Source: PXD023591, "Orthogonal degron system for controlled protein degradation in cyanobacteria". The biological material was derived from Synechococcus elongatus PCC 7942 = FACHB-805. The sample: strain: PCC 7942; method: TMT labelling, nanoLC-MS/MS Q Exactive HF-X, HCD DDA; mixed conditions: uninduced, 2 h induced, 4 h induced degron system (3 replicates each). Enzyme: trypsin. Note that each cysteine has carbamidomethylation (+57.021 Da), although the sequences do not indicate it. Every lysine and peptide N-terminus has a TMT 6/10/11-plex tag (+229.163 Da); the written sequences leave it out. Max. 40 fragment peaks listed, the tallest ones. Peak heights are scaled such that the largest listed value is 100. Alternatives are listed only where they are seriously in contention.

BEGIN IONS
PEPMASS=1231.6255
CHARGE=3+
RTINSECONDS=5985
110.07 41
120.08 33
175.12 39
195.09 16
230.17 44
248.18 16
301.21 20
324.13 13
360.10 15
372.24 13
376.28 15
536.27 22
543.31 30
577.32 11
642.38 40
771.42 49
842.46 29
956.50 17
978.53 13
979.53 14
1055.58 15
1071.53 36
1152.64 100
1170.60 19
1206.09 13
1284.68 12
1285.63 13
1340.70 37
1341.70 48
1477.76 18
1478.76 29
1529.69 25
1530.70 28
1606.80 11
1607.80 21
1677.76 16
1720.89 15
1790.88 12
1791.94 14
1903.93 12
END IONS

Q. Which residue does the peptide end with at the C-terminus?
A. It is arginine (R).

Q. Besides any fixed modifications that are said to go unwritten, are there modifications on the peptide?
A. None.

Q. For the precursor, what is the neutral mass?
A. 3691.855 Da, where the mass equals 3 times (m/z − 1.00728).

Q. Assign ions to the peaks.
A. [(175.12, "y1"), (1055.58, "y11"), (1152.64, "y12"), (1340.70, "y14"), (1477.76, "y15"), (1606.80, "y16"), (301.21, "b1"), (372.24, "b2"), (543.31, "b4"), (642.38, "b5"), (771.42, "b6"), (842.46, "b7"), (956.50, "b8"), (1071.53, "b9"), (1170.60, "b10"), (1285.63, "b11"), (1529.69, "b13"), (195.09, "HG internal"), (324.13, "EHG internal"), (360.10, "DED internal"), (110.07, "Imm-H"), (120.08, "Imm-F"), (230.17, "tag ion"), (1341.70, "y14+i"), (1478.76, "y15+i"), (1530.70, "b13+i"), (1607.80, "y16+i")]

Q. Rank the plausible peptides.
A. AAGNVEANDVDEDFLLALEHGMPPTGGLGIGIDR
ID confidence: 99%

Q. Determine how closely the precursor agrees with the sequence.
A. Expected m/z 1231.6191; deviation +5.2 ppm.

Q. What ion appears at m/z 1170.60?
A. The ion b10 accounts for m/z 1170.60: the first 10 residues (AAGNVEANDV), charge 1+.

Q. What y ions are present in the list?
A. y1, y11, y12, y14, y15 and y16.